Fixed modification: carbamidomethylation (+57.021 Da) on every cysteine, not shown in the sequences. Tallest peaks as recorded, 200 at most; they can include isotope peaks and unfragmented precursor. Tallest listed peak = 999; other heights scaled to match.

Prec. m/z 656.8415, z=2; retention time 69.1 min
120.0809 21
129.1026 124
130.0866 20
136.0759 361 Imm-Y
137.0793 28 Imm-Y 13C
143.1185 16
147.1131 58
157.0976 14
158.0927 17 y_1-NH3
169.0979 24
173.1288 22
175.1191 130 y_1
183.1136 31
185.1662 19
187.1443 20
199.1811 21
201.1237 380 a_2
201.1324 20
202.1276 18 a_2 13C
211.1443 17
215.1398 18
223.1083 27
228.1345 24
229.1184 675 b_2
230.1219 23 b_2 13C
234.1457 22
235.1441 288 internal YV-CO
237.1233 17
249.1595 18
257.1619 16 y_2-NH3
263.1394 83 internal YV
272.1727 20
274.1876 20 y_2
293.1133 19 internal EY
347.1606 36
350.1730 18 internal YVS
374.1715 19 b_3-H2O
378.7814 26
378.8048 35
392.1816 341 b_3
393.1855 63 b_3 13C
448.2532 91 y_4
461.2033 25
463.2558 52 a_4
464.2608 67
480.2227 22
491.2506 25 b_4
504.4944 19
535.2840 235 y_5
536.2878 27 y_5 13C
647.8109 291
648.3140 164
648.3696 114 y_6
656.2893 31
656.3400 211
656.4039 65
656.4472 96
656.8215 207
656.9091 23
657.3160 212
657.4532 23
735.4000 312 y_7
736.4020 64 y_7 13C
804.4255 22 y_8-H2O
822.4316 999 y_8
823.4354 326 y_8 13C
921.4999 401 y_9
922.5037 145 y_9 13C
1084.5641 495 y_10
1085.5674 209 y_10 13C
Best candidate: VEYVSSLSSSVR [very strong]
Theoretical neutral mass: 1311.6670 Da
Precursor error: +1.1 ppm
Explained intensity: 74%
Bond coverage: 9 of 11
Protein's organism: Homo sapiens
Order taken from the database: V1-E2

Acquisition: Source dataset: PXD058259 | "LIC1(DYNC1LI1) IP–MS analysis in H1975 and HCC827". The sample is from Homo sapiens. The sample: strain: NCI-H1975; material: cell lysate immunoprecipitate; extract: anti-V5 immunoprecipitation, in-gel digest. The proteins had been digested by trypsin. Fragmentation = HCD.